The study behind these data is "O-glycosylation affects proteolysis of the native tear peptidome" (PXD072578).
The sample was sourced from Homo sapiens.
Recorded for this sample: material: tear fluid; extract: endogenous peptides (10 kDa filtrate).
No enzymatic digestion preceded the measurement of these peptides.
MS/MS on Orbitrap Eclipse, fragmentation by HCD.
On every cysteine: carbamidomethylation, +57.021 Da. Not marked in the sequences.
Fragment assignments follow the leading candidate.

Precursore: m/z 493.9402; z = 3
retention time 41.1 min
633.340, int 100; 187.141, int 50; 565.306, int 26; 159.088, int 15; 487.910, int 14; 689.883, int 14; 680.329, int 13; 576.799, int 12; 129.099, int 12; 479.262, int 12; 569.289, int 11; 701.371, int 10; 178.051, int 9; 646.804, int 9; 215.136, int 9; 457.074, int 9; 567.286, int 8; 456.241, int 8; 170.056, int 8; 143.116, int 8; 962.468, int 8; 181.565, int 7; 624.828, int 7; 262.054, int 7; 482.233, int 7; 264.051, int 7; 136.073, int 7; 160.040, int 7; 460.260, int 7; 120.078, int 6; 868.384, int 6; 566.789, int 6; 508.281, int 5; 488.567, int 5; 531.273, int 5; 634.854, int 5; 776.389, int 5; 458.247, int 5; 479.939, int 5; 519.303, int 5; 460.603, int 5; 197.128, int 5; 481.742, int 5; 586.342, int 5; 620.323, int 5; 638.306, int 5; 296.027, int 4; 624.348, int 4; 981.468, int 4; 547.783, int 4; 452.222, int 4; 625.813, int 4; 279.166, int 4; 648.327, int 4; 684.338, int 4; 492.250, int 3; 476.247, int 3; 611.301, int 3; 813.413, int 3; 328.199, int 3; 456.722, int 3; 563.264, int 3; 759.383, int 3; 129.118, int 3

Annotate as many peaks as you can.
136.073 -> immonium Y; 187.141 -> a2; 197.128 -> b2-H2O; 215.136 -> b2; 328.199 -> y3-NH3; 458.247 -> b8²⁺; 482.233 -> y9-H2O²⁺; 508.281 -> y4; 565.306 -> y5; 569.289 -> y10²⁺; 624.828 -> y11-NH3²⁺; 633.340 -> y11²⁺; 680.329 -> y6; 689.883 -> y12²⁺; 868.384 -> y8; 981.468 -> y9

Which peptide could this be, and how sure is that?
{"TLKRLGMDGYRGI": 0.99}

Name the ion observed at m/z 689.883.
That's y12²⁺ at m/z 689.883, in other words the last 12 residues (LKRLGMDGYRGI), charge 2+.

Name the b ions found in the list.
b2 and b8.